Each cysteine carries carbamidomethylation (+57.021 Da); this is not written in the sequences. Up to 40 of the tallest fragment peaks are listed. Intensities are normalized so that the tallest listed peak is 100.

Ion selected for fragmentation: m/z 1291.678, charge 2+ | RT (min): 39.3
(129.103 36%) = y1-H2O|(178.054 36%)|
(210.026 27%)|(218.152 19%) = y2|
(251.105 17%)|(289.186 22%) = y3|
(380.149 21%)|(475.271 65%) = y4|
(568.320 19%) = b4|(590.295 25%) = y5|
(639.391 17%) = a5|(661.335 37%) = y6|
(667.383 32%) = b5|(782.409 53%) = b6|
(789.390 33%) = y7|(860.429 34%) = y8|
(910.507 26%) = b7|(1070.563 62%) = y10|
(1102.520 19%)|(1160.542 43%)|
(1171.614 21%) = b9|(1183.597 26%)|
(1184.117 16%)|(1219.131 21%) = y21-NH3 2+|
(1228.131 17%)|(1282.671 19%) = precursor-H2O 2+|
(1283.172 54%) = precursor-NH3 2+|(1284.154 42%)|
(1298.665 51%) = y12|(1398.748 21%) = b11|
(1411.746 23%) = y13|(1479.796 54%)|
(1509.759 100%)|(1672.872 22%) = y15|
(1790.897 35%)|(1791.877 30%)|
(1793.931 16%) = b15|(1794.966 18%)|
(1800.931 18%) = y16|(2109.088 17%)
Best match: KYLYVDKNFINNPLAQADWAAK
Conf.: almost certain, 99%
Also possible: none close
Modified residues: none
Calculated monoisotopic mass: 2581.3329 Da
Explained intensity: 59%
Order not fixed by the main ion series: K1-Y4, N8-F9, P13-L14, A21-K22

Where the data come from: Sample: Homo sapiens. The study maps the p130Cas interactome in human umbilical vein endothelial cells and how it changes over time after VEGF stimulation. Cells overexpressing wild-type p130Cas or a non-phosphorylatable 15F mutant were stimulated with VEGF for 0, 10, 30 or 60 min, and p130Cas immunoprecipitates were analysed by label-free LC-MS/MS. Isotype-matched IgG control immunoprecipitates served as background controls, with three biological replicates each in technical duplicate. Recorded for this sample: strain: HUVEC; material: endothelial cell lysate immunoprecipitate; treatment: VEGF; time: 60 min; extract: control IP (mouse IgG); method: nanoLC-MS/MS Q Exactive, label-free DDA. The method of fragmentation was HCD.